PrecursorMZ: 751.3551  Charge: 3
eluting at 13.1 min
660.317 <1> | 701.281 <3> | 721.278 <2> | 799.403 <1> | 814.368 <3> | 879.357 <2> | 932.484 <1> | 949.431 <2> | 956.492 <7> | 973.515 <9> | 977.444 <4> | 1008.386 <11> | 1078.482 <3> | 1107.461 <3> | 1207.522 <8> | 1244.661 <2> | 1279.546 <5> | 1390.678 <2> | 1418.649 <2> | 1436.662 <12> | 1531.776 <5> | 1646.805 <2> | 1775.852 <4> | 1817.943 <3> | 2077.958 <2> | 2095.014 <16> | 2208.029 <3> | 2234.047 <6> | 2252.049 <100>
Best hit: [Formyl]-EYREDTGEVTAPGASQTTRR
Estimated confidence: unlikely
Neutral mass: 2251.043 Da
Ions assigned:
- 721.278: b5
- 879.357: b7
- 956.492: y9-17
- 973.515: y9
- 1008.386: b8
- 1107.461: b9
- 1244.661: y12
- 1279.546: b11
- 1531.776: y15
- 1646.805: y16
- 1775.852: y17
- 2077.958: b19
- 2095.014: y19
- 2252.049: p

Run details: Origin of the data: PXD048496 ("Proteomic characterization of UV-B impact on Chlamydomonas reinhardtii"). Sample from Chlamydomonas reinhardtii. Experimental condition: material: cells, membrane-enriched pellet; treatment: UV-B; time: 16 h; medium: High Salt Medium. The protease here was trypsin. Analysis was carried out on Q Exactive HF.